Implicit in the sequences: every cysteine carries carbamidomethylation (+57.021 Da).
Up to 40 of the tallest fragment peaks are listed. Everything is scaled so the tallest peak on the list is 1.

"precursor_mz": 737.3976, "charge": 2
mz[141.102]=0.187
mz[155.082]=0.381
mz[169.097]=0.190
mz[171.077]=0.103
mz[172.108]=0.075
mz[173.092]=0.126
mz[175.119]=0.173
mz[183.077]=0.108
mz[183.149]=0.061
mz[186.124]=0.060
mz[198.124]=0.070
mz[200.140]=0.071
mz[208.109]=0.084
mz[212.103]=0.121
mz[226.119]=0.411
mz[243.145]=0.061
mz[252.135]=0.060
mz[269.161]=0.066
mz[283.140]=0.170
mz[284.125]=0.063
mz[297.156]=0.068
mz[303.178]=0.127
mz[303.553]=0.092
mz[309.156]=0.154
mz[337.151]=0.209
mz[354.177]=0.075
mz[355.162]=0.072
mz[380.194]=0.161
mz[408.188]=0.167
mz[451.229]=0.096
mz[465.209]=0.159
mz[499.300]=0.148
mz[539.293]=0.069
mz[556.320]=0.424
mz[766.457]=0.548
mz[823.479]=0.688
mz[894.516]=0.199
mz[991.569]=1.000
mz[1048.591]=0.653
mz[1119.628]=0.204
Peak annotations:
991.569	y11
823.479	y9
1048.591	y12
766.457	y8
556.320	y6
226.119	int(AGP)
155.082	int(GP)
337.151	b4-H2O
1119.628	y13
894.516	y10
169.097	int(PA)
141.102	int(PA-CO)
175.119	y1
283.140	int(GPAG)
408.188	b5-H2O
465.209	b6-H2O
499.300	y5
303.178	y3
173.092	a2
183.077	b2-H2O
451.229	int(PAGPAG)
355.162	b4
539.293	y6-NH3
297.156	int(AGPA)
Interpretation: EAGPAGPAGPIGPVGAR 99%
Modifications: none
Molecular formula: C64H104N20O20
Monoisotopic mass: 1472.7736 Da
Mass error: +4.8 ppm
Matched intensity: 83%
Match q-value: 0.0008
Protein's organism: Equus caballus
Measured neutral mass: 1472.781 Da
Specificity: one end was not made by the enzyme

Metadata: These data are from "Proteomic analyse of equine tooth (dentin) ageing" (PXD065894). Sampled organism(s): Equus caballus. The sample: material: dentin. Protein cleavage by trypsin. Mass spectrometer: Q Exactive HF.